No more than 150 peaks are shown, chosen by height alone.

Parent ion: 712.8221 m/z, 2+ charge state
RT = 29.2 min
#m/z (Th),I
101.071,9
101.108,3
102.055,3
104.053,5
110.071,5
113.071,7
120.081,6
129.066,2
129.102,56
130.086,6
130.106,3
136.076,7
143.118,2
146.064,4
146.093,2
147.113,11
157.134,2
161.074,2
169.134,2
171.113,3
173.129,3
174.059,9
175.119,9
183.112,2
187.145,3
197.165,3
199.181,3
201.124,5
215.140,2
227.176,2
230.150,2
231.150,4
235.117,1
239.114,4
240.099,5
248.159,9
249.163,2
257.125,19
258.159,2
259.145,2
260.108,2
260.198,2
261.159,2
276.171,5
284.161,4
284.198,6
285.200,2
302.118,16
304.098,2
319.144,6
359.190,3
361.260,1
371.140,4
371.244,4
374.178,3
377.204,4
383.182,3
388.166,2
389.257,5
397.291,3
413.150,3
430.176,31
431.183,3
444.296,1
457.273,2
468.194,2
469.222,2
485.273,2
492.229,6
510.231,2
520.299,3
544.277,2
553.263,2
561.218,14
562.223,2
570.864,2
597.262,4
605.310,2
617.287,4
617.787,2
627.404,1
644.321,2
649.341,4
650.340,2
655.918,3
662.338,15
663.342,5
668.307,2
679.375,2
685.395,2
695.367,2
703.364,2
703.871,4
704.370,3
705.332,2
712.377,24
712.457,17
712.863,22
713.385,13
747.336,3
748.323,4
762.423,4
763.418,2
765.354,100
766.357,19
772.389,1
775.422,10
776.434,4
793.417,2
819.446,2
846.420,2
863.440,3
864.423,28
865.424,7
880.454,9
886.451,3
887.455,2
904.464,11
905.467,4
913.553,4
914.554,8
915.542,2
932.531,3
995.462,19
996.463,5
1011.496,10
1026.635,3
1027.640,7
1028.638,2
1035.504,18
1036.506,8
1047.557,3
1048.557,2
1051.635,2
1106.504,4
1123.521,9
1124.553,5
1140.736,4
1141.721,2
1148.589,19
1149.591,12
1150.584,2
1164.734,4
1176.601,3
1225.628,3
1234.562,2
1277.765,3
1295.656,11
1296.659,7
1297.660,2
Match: [Acetyl]-MQQMVPASGYDR
Reliability: high, 99%
Precursor error: +5.1 ppm; Measured neutral mass: 1423.630 Da; Order not shown by the fragments: G9-D11
Fragment annotation:
| m/z | ion |
|---|---|
| 765.35 | y7+ |
| 430.18 | b3+ |
| 864.42 | y8+ |
| 766.36 | y7+ M+1 |
| 995.46 | y9+ |
| 302.12 | b2+ |
| 561.22 | b4+ |
| 101.07 | Q immonium |
| 174.06 | b1+ |
| 175.12 | y1+ |
| 1123.52 | y10+ |
| 136.08 | Y immonium |
| 865.42 | y8+ M+1 |
| 996.46 | y9+ M+1 |
| 104.05 | M immonium |
| 597.26 | y5+ |
| 146.06 | a1+ |
| 748.32 | y7-NH3+ |
| 617.29 | y11-H2O++ |
| 1106.50 | y10-NH3+ |
| 431.18 | b3+ M+1 |
| 747.34 | y7-H2O+ |
| 383.18 | y7++ |
| 413.15 | b3-NH3+ |
| 374.18 | y7-H2O++ |
| 510.23 | y4+ |
| 388.17 | QQM internal |
| 617.79 | y11-H2O++ M+1 |
| 668.31 | y6+ |
| 562.22 | b4+ M+1 |
| 553.26 | y10-H2O++ |
| 846.42 | y8-H2O+ |
| 1234.56 | y11-NH3+ |
Probable second peptide in the scan: KFLMEIGIDETK (2+, m/z 712.38): y1+ 147.11, y2+ 248.16, b2+ 276.17, y3+ 377.20, b3+ 389.26, y4+ 492.23, b4+ 520.30, b5+ 649.34, y6+ 662.34, b6+ 762.42, y7+ 775.42, b7+ 819.45, y8+ 904.46, b8+ 932.53, y9+ 1035.50, b9+ 1047.56, y10+ 1148.59, b10+ 1176.60, y11+ 1295.66

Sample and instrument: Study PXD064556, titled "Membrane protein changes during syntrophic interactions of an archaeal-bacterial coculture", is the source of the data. Organisms in this study: Nitratidesulfovibrio vulgaris str. Hildenborough and Methanococcus maripaludis S2. Recorded for this sample: treatment: monoculture; material: whole cells; medium: CCMA medium, anaerobic, 37 °C; time: stationary phase. Digestion: trypsin. The instrument was Orbitrap Exploris 480, and the fragmentation method was HCD.